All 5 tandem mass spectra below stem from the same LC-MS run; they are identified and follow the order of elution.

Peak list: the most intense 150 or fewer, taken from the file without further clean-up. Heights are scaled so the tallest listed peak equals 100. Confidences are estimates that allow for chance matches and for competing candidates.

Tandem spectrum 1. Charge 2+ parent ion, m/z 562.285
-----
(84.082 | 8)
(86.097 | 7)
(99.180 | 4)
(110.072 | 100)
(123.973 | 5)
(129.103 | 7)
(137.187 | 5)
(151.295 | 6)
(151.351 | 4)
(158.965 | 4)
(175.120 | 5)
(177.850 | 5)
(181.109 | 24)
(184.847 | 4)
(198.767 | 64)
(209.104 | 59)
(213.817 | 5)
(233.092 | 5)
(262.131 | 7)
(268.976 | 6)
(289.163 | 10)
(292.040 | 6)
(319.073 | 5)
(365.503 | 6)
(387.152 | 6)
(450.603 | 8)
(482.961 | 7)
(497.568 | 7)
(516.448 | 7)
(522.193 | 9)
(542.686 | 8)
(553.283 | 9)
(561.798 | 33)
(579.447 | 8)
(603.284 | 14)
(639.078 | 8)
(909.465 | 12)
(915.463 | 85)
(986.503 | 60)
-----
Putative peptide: HAAQLANENR - 99%
Modifications: none
Elemental formula: C45H74N18O16
Explained peaks:
- y1, 175.120
- y2, 289.163
- y5, 603.284
- y8, 915.463
- y9, 986.503
- b2, 209.104
- b3-H2O, 262.131
- a2, 181.109
- prec-H2O(2+), 553.283
- Imm-L/I, 86.097
- Imm-H, 110.072

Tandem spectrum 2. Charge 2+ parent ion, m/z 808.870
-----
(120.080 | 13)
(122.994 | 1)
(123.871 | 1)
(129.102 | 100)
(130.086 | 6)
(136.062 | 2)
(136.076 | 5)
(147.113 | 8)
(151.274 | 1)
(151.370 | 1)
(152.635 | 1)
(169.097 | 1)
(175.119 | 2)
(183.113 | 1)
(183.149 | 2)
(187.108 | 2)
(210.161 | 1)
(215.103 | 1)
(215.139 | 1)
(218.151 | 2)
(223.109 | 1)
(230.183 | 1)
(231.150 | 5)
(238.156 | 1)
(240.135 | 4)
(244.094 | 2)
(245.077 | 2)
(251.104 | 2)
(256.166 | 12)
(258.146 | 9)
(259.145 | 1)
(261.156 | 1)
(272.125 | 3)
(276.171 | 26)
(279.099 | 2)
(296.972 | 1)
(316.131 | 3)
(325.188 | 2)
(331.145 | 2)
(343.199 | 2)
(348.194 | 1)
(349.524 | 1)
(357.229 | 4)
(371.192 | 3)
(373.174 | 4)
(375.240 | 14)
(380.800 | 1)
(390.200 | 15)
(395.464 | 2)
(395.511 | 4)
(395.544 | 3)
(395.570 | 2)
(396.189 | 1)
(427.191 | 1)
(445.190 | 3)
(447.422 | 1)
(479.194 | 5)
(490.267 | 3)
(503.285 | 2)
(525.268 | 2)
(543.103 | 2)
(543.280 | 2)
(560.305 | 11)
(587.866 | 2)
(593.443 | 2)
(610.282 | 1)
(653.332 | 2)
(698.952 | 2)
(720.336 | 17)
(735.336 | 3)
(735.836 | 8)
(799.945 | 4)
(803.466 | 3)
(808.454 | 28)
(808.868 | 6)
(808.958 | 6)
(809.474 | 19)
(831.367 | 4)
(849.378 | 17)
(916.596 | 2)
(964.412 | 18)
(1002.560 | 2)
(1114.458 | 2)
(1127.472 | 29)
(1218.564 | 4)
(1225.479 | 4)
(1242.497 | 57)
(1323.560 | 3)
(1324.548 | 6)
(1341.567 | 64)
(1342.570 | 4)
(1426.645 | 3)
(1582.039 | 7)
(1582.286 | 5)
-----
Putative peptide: FKVDYDEC[+57.0215]GLNEK - 99%
Modifications: carbamidomethylation on C8
Elemental formula: C70H105N17O25S
Explained peaks:
- y1, 147.113
- y3, 390.200
- y4, 503.285
- y5, 560.305
- y6, 720.336
- y7, 849.378
- y8, 964.412
- y9, 1127.472
- y10, 1242.497
- y12(2+), 735.336
- b2, 276.171
- b3, 375.240
- b4, 490.267
- b5, 653.332
- b9, 1114.458
- y1-H2O, 129.102
- y1-NH3, 130.086
- y2-H2O, 258.146
- y3-NH3, 373.174
- y5-NH3, 543.280
- y7-H2O, 831.367
- y10-NH3, 1225.479
- b2-NH3, 259.145
- b3-H2O, 357.229
- b11-H2O, 1323.560
- b11-NH3, 1324.548
- prec(2+), 808.868
- internal-VD-CO, 187.108
- internal-VD, 215.103
- internal-NE, 244.094
- internal-DE, 245.077
- internal-DY-CO, 251.104
- internal-DY, 279.099
- internal-C[+57.0215]GL, 331.145
- internal-KVD, 343.199
- internal-C[+57.0215]GLN, 445.190
- Imm-F, 120.080
- Imm-Y, 136.076

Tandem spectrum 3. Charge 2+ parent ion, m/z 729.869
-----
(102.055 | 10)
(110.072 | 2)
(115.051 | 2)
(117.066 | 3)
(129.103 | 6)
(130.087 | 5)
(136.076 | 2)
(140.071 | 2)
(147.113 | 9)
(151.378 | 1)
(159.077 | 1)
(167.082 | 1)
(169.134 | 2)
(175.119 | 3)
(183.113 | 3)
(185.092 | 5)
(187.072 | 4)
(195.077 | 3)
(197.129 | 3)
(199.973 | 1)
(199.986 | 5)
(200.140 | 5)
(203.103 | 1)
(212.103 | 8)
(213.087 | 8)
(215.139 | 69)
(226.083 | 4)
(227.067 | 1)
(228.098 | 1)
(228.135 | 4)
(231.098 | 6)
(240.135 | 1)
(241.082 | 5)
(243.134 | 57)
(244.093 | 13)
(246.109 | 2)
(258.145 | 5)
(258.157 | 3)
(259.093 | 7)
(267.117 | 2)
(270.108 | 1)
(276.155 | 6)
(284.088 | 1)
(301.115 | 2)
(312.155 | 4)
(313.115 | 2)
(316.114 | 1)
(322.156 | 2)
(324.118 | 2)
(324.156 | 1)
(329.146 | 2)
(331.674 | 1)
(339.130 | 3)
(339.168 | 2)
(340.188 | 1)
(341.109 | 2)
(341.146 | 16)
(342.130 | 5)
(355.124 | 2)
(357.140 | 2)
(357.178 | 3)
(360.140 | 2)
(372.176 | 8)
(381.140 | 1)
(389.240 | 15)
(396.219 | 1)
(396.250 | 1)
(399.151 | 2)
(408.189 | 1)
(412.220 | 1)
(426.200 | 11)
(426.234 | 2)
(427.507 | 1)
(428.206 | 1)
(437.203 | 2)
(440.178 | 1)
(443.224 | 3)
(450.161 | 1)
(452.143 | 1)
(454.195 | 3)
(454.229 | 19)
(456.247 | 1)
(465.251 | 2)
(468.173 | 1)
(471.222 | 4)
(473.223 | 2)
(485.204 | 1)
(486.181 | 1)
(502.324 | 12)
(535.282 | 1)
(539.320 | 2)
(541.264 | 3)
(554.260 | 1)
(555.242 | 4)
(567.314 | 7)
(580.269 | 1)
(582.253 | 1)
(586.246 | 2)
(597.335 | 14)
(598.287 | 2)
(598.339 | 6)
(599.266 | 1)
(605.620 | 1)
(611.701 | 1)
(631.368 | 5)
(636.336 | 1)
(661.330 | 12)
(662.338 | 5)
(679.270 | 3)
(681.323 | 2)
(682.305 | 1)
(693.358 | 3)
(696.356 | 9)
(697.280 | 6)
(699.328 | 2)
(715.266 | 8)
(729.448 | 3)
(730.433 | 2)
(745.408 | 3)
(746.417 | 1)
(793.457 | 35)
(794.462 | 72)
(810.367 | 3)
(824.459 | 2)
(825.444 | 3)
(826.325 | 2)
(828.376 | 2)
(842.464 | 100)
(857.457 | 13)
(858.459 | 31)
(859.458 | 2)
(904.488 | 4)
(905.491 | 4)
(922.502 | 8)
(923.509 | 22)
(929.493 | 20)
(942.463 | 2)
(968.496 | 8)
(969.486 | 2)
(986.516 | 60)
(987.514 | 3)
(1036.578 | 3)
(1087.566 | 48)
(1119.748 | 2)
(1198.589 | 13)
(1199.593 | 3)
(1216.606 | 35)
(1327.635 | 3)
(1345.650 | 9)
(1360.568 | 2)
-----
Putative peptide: IEETGSPNELLEK - 99%
Modifications: none
Elemental formula: C62H103N15O25
Explained peaks:
- y1, 147.113
- y2, 276.155
- y3, 389.240
- y4, 502.324
- y5, 631.368
- y6, 745.408
- y7, 842.464
- y8, 929.493
- y8(2+), 465.251
- y9, 986.516
- y10, 1087.566
- y11, 1216.606
- y12, 1345.650
- b2, 243.134
- b3, 372.176
- b4, 473.223
- b8, 828.376
- y1-H2O, 129.103
- y1-NH3, 130.087
- y2-H2O, 258.145
- y7-H2O, 824.459
- y7-NH3, 825.444
- y8-H2O(2+), 456.247
- y9-NH3, 969.486
- y10-H2O(2+), 535.282
- y11-H2O, 1198.589
- y12-H2O, 1327.635
- b6-H2O, 599.266
- b8-H2O, 810.367
- a2, 215.139
- internal-TG, 159.077
- internal-SP-H2O, 167.082
- internal-SP, 185.092
- internal-ET-CO, 203.103
- internal-PN, 212.103
- internal-ET-H2O, 213.087
- internal-TGS-H2O, 228.098
- internal-ET, 231.098
- internal-EE-H2O, 241.082
- internal-TGS, 246.109
- internal-EE, 259.093
- internal-NEL-H2O, 339.168
- internal-PNE, 341.146
- internal-EET-H2O, 342.130
- internal-NEL, 357.178
- internal-EET, 360.140
- internal-PNEL, 454.229
- internal-PNELL, 567.314
- internal-PNELLE, 696.356
- Imm-E, 102.055
- y6 M+1, 746.417
- y9 M+1, 987.514
- y11-H2O M+1, 1199.593
Probable second peptide in the scan: GGENIEPVPIEM[+15.9949]R [z=2] - b2 115.051, y1 175.119, b3 244.093, y2 322.156, b5 471.222, y5 661.330, y7 857.457

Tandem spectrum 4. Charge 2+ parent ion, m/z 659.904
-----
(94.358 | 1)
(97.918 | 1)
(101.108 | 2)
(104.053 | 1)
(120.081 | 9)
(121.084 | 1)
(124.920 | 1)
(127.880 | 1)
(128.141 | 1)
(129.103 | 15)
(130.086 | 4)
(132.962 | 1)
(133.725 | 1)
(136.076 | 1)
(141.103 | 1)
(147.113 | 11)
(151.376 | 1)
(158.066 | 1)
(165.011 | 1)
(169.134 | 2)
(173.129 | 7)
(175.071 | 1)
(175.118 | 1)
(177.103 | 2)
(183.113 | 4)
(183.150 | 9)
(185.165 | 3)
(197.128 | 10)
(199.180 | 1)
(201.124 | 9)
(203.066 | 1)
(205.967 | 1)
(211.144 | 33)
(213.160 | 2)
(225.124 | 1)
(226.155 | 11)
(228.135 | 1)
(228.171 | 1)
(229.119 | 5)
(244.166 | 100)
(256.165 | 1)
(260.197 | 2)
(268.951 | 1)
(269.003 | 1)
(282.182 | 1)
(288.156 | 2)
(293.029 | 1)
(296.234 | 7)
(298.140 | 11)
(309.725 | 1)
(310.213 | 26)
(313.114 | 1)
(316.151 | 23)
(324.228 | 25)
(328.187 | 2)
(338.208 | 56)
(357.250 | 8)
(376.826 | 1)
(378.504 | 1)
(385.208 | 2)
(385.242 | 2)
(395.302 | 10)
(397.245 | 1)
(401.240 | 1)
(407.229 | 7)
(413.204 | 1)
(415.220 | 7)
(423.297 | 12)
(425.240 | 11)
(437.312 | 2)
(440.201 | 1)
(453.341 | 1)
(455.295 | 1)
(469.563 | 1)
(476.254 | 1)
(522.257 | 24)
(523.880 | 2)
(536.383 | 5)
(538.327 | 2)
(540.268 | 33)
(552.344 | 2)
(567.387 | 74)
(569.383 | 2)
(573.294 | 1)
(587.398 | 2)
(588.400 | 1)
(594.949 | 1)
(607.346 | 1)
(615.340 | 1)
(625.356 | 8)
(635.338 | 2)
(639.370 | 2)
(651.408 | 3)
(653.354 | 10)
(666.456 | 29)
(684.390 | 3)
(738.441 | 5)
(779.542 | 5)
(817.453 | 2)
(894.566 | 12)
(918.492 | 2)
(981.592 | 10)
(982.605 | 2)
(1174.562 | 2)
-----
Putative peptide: [-17.0265]-QLLSDIVPLIPK - 99%
Modifications: cyclisation to pyroglutamate on the N-terminus
Elemental formula: C63H107N13O17
Explained peaks:
- y1, 147.113
- y2, 244.166
- y3, 357.250
- y5, 567.387
- y6, 666.456
- y7, 779.542
- y8, 894.566
- y9, 981.592
- b2, 225.124
- b3, 338.208
- b4, 425.240
- b5, 540.268
- b6, 653.354
- y1-H2O, 129.103
- y1-NH3, 130.086
- y2-H2O, 226.155
- b4-H2O, 407.229
- b5-H2O, 522.257
- b6-H2O, 635.338
- a2, 197.128
- a3, 310.213
- a4, 397.245
- a6, 625.356
- internal-LS-CO, 173.129
- internal-SD-CO, 175.071
- internal-LS-H2O, 183.113
- internal-PL-CO, 183.150
- internal-IV-CO, 185.165
- internal-LS, 201.124
- internal-SD, 203.066
- internal-PL, 211.144
- internal-IV, 213.160
- internal-DI, 229.119
- internal-LSD-H2O, 298.140
- internal-LSD, 316.151
- internal-PLI, 324.228
- internal-DIV, 328.187
- internal-SDIV, 415.220
- internal-IVPL, 423.297
- Imm-K, 101.108

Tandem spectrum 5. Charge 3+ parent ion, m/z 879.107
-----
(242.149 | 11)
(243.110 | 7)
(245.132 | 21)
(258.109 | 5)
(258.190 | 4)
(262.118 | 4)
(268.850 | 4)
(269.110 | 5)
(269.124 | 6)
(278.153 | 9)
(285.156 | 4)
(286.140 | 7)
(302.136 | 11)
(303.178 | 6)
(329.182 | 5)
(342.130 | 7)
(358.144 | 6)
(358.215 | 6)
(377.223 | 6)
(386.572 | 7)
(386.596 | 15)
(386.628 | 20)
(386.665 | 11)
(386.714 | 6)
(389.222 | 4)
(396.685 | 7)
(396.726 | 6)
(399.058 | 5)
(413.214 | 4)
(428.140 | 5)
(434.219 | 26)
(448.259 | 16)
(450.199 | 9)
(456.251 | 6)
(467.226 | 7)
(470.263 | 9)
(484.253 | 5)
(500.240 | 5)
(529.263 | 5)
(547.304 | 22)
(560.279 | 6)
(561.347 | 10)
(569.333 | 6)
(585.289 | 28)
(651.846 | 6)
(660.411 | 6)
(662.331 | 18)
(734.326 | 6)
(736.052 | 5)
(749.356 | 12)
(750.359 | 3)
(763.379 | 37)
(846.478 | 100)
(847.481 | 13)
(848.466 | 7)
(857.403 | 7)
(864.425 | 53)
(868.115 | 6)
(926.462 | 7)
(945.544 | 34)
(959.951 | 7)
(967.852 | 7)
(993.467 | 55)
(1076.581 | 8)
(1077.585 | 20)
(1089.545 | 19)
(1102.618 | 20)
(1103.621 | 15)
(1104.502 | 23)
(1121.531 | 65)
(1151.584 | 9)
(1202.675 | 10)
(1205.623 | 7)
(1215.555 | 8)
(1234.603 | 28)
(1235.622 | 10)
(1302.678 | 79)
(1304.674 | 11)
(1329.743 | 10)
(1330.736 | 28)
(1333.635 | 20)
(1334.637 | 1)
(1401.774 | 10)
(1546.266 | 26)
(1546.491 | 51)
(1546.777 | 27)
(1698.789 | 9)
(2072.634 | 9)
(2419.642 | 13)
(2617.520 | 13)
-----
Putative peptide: MLLFDEPTSALDPEMVGEVLAVMK - 99%
Modifications: none
Elemental formula: C117H191N25O37S3
Explained peaks:
- y2, 278.153
- y3, 377.223
- y4, 448.259
- y5, 561.347
- y6, 660.411
- y8, 846.478
- y9, 945.544
- y10, 1076.581
- y11, 1205.623
- y12, 1302.678
- y12(2+), 651.846
- b2, 245.132
- b3, 358.215
- b6, 749.356
- b12, 1333.635
- y7-NH3(2+), 386.714
- internal-PTS, 286.140
- internal-DEP, 342.130
- internal-PEM, 358.144
- internal-PTSAL, 470.263
- internal-PTSALD, 585.289
- b6 M+1, 750.359
- y8 M+1, 847.481
- b12 M+1, 1334.637

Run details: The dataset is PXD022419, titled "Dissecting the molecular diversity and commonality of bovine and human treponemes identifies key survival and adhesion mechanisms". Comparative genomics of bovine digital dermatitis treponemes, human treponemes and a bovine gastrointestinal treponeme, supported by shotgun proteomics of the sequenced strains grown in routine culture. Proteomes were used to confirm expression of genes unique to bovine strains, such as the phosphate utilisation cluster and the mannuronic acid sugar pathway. Cell pellets lysed in SDS/DTT with heating and sonication, FASP digestion with trypsin, desalted; nanoLC on a 50 cm C18 column with a 90 min gradient; Q Exactive data-dependent top-10 HCD. Sample details: organism: Treponema phagedenis; material: cell pellet. Enzymatic digestion was performed using trypsin. The spectra were recorded on Q Exactive.